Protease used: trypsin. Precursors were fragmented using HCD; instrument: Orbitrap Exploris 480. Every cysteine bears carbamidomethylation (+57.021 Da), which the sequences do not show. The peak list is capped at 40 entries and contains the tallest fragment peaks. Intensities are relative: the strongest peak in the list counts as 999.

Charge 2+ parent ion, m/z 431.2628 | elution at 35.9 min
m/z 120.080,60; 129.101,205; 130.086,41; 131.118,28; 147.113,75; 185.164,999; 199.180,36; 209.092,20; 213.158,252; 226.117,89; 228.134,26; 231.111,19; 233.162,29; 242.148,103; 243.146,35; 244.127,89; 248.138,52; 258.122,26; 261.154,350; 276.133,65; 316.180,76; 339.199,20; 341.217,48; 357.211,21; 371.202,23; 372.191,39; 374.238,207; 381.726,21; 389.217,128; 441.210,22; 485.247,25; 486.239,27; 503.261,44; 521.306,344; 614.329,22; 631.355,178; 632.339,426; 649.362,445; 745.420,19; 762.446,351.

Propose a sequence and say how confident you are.
  VLQFLNK 0.99

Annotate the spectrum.
147.113 [y1], 261.154 [y2], 374.238 [y3], 521.306 [y4], 649.362 [y5], 762.446 [y6], 381.726 [y6(2+)], 213.158 [b2], 341.217 [b3], 129.101 [y1-H2O], 130.086 [y1-NH3], 243.146 [y2-H2O], 244.127 [y2-NH3], 357.211 [y3-NH3], 632.339 [y5-NH3], 745.420 [y6-NH3], 185.164 [a2], 228.134 [internal LN], 242.148 [internal LQ], 248.138 [internal QF-CO], 276.133 [internal QF], 389.217 [internal LQF], 503.261 [internal QFLN], 120.080 [immonium F]

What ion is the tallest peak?
m/z 185.164, ion a2, the first 2 residues (VL), charge 1+, minus CO.

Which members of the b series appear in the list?
b2 and b3.